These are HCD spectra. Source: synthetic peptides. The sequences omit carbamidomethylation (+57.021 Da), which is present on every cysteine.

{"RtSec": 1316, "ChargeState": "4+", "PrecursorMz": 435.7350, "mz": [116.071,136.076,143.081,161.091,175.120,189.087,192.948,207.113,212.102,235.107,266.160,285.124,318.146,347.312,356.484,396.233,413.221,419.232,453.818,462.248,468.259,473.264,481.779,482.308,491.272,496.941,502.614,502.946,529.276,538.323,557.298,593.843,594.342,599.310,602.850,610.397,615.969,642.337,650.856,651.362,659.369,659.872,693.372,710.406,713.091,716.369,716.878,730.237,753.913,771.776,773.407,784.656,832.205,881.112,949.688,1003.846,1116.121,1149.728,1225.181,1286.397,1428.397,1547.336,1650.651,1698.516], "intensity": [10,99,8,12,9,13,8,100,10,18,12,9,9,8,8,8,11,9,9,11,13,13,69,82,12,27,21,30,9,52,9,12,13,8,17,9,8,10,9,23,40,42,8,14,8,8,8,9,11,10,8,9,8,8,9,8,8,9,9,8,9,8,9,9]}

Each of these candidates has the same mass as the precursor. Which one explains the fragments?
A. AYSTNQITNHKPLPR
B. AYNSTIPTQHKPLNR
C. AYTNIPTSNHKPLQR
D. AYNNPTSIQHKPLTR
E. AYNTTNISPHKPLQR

Candidate A. How many b and y ions does each candidate match? 8 for A, 3 for B, 3 for C, 3 for D and 5 for E.

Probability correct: 0.99
Annotation: 175.120 (y1 +R) | 482.308 (y4 +PLP) | 610.397 (y5 +K) | 481.779 (y8++ +TNH) | 538.323 (y9++ +I) | 659.369 (y11++ +NQ) | 502.614 (y13+++ +ST) | 235.107 (b2 +AY) | 473.264 (y8-NH3++) | 593.843 (y10-NH3++) | 650.856 (y11-NH3++) | 207.113 (a2) | 161.091 (internal-ST-CO) | 189.087 (internal-ST) | 266.160 (internal-HK) | 136.076 (imm(Y)) | 502.946 (y13+++ 13C) | 594.342 (y10-NH3++ 13C) | 659.872 (y11++ 13C)